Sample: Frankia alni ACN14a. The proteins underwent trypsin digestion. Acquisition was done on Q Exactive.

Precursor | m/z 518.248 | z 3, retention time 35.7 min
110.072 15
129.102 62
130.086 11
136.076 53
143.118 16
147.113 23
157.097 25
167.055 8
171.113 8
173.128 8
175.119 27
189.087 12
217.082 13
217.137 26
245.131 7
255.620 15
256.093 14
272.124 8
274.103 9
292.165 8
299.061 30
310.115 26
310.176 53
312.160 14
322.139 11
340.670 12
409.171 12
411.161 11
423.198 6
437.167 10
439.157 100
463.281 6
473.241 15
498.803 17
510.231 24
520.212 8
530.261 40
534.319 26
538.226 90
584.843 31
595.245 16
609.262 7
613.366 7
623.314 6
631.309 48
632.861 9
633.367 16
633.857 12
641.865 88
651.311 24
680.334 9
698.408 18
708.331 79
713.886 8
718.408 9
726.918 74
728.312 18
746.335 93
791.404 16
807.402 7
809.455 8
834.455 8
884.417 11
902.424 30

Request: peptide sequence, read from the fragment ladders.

The precursor's neutral mass is 1551.722 Da, given m/z 518.248 and charge 3+.

y-ion ladder, read starting at the C-terminus, from H2O plus a proton (19.018):
y1 147.113: +128.095 = K
y2 310.176: +163.063 = Y
y3 473.241: +163.065 = Y
y4 530.261: +57.020 = G
y5 631.309: +101.048 = T
y6 746.335: +115.026 = D
y 902.424: +156.089 = a gap (could be R, or G + V, in either order)
The gap from the last y ion to the whole peptide (MH+) is 650.31, which corresponds to a gap of unknown composition

b series, read from the N-terminus, beginning at a proton (1.007):
b 310.115: +309.108 = a gap of unknown composition
b 439.157: +129.042 = E
b 538.226: +99.069 = V
b 651.311: +113.085 = L/I
b 708.331: +57.020 = G
b 807.402: +99.071 = V

That gives [309.108]EVLGVDTGYYK; these steps do not settle the rest. L is written for L/I.

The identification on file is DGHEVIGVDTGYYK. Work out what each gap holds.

- DGH: calculated 309.107, observed 309.108
Calculated mass 1551.721 Da; observed 1551.722 Da.

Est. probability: 99%
Assigned peaks: 147.113 y1, 310.176 y2, 473.241 y3, 530.261 y4, 631.309 y5, 746.335 y6, 902.424 y8, 310.115 b3, 439.157 b4, 538.226 b5, 651.311 b6, 708.331 b7, 807.402 b8, 129.102 y1-18, 130.086 y1-17, 292.165 y2-18, 884.417 y8-18, 520.212 b5-18, 411.161 a4, 510.231 a5, 623.314 a6, 680.334 a7, 143.118 IG-28 internal, 157.097 GV internal, 171.113 IG internal, 189.087 DT-28 internal, 217.082 DT internal, 256.093 DTG-18 internal, 272.124 GVD internal, 274.103 DTG internal, 322.139 TGY internal, 423.198 GHEV internal, 437.167 DTGY internal, 110.072 Imm-H, 136.076 Imm-Y